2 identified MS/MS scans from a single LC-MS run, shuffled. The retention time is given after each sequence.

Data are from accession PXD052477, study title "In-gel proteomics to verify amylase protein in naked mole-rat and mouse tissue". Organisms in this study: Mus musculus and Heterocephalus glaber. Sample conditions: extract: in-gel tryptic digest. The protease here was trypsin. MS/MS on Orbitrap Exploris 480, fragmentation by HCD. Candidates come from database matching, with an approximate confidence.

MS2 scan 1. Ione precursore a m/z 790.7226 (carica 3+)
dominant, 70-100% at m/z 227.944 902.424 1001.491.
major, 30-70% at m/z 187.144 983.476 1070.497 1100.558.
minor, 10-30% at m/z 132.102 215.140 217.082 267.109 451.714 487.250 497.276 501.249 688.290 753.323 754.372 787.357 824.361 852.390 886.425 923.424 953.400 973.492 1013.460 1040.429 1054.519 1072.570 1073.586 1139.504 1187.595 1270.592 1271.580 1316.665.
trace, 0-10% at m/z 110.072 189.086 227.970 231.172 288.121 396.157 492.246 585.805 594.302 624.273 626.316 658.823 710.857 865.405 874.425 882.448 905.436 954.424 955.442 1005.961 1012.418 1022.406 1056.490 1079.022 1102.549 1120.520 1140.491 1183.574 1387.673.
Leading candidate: TIETRDGEVVSEATQQQ(+0.98)HEVL
Probability correct: 95%
Other candidates: TIETRDGEVVSEATQQ(+0.98)QHEVL, probability 5%
Same sequence; the site is what is uncertain.
Peaks accounted for for the first candidate: 132.102: y1, 231.172: y2, 497.276: y4, 626.316: y5, 754.372: y6, 882.448: y7, 983.476: y8, 492.246: y8++, 1054.519: y9, 1183.574: y10, 1270.592: y11, 215.140: b2, 902.424: b8, 451.714: b8++, 1001.491: b9, 501.249: b9++, 1100.558: b10, 1187.595: b11, 594.302: b11++, 658.823: b12++, 1387.673: b13, 1005.961: b18++, 1070.497: b19++, 865.405: y7-NH3, 187.144: a2, 874.425: a8, 973.492: a9, 1072.570: a10, 189.086: int(SE-CO), 217.082: int(SE), 267.109: int(Q(+0.98)H), 288.121: int(SEA), 110.072: imm. H
Retention time: 38.3 min

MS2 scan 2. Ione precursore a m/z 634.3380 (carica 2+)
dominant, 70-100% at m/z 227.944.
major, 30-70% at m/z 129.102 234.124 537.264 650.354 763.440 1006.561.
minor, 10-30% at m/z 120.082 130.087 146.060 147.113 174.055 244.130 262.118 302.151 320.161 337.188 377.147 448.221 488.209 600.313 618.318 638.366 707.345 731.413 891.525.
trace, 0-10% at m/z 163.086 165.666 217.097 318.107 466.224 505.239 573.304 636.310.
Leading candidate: NFDKILAEW(+3.99)K
Probability correct: 90%
Peaks accounted for: 147.113: y1, 337.188: y2, 466.224: y3, 537.264: y4, 650.354: y5, 763.440: y6, 891.525: y7, 1006.561: y8, 262.118: b2, 377.147: b3, 505.239: b4, 618.318: b5, 731.413: b6, 129.102: y1-H2O, 130.087: y1-NH3, 320.161: y2-NH3, 448.221: y3-H2O, 488.209: b4-NH3, 600.313: b5-H2O, 234.124: a2, 244.130: int(DK), 120.082: imm. F
Retention time: 43.2 min